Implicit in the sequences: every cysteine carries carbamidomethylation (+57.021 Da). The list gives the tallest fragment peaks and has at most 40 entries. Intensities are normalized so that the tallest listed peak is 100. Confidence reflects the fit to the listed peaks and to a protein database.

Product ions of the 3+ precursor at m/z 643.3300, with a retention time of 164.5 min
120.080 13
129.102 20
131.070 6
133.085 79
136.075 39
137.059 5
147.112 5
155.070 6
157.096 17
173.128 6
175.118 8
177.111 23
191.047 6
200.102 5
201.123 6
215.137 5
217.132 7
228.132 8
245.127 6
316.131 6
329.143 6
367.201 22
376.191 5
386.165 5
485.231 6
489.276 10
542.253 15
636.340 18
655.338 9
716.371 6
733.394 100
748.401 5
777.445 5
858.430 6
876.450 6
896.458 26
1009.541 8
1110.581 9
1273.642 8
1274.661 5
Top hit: (carb)-LAQEGIYTLYPFINSR
Match probability: 99%
Modified residues: carbamylation on the N-terminus
Elemental formula: C89H134N22O26
Precursor error: -8.2 ppm
Matched intensity: 69%
Bond coverage: 13 of 15
Neutral mass: 1926.968 Da
What each peak is: 120.080 (imm. F), 129.102 (a1), 136.075 (imm. Y), 157.096 (b1), 175.118 (y1), 200.102 (int(AQ)), 215.137 (int(TL)), 217.132 (int(PF-CO)), 228.132 (b2), 245.127 (int(PF)), 329.143 (int(AQE)), 367.201 (y6 2+), 376.191 (y3), 386.165 (int(AQEG)), 485.231 (b4), 489.276 (y4), 542.253 (b5), 636.340 (y5), 655.338 (b6), 716.371 (y6-NH3), 733.394 (y6), 896.458 (y7), 1009.541 (y8), 1110.581 (y9), 1273.642 (y10)

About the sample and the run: The sample under study is from Homo sapiens. Digest: trypsin. The data were collected using HCD fragmentation.